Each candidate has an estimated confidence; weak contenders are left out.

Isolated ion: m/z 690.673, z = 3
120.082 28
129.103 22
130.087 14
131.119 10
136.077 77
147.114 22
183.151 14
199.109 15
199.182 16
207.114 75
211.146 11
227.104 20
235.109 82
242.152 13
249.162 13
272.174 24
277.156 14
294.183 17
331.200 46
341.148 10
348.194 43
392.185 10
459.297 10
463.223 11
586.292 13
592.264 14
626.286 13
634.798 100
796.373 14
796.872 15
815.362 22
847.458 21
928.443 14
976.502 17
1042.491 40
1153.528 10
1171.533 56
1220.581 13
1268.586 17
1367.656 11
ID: AYLLQNFN[Deamidated]EEGTTEKPSK (confidence 0.90)
Mods: deamidation on N8 | Calculated mass: 2068.9953 Da | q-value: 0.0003 | Precursor neutral mass: 2068.997 Da | Residues the ladder does not order: A1-Y2, L4-F7, N8-E9, G11-E14, P16-S17
Ions assigned:
- 120.082: F immonium
- 129.103: y1-H2O+
- 130.087: y1-NH3+
- 136.077: Y immonium
- 147.114: y1+
- 207.114: a2+
- 235.109: b2+
- 242.152: internal LQ
- 249.162: internal YL-CO
- 277.156: internal YL
- 331.200: y3+
- 348.194: b3+
- 459.297: y4+
- 796.373: y14-H2O++
- 796.872: y14-H2O++ isotope
- 847.458: y8+
- 976.502: y9+
- 1220.581: y11+

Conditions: Digestion: trypsin. Instrument = Orbitrap Exploris 480; fragmentation = HCD.